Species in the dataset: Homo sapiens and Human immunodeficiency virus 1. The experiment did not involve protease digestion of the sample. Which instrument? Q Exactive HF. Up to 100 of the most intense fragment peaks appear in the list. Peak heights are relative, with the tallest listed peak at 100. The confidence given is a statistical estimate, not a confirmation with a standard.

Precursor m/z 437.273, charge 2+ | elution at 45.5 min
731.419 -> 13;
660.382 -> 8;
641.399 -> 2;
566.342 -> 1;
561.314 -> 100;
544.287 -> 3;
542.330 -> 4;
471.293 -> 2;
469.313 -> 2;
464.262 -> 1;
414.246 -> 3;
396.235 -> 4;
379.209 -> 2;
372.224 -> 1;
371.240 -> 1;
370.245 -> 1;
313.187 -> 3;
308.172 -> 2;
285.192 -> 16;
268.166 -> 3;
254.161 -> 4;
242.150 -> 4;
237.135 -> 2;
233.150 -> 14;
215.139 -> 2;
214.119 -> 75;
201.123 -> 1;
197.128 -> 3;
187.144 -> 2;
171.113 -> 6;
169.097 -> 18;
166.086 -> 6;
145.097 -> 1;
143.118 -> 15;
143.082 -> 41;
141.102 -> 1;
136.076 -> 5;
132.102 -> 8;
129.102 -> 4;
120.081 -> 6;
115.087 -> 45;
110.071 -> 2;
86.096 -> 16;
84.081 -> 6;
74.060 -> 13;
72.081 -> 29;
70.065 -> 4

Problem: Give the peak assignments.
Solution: imm. V at 72.08, a1 at 74.06, imm. K-NH3 at 84.08, imm. L/I at 86.10, y1 at 132.10, a2 at 145.10, y2-H2O at 215.14, y2 at 233.15, b4 at 372.22, b5 at 471.29, b6 at 542.33, b7 at 641.40

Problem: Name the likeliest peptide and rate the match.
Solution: TAKAVAVTL [99%]
Likely also present: AAAVPRAAF/2 at m/z 437.25, with b2 at 143.08, y1 at 166.09, b3 at 214.12, b4 at 313.19, y4 at 464.26, y5 at 561.31, b6 at 566.34, y6 at 660.38, y7 at 731.42